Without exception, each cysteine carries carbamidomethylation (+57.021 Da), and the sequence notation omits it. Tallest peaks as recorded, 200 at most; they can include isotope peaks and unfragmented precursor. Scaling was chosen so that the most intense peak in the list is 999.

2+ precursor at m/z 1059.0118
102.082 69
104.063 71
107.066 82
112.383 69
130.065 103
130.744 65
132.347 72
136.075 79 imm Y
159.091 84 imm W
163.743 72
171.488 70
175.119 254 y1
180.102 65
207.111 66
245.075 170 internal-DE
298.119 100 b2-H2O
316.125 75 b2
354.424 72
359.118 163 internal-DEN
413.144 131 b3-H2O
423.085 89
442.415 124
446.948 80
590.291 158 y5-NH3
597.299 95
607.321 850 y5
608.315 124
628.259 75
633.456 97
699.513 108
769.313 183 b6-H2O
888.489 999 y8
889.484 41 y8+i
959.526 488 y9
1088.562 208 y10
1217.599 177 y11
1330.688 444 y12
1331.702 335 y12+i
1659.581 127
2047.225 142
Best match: EWDENILEEAPAIPTAYR - highly likely, 90%
Formula: C95H141N23O32 | Monoisotopic mass: 2116.0113 Da | Backbone bonds with an ion: 8 of 17 | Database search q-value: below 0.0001 | From protein: Solute-binding protein family 5 domain-containing protein (HMPREF9195_01701, A0AA87NNS8) | Protein positions: 557-574 | Observed mass: 2116.009 Da

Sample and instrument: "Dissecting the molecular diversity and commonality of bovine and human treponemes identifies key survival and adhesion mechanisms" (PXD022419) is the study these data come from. Sample conditions: material: cell pellet. The proteins had been digested by trypsin. MS instrument: Q Exactive.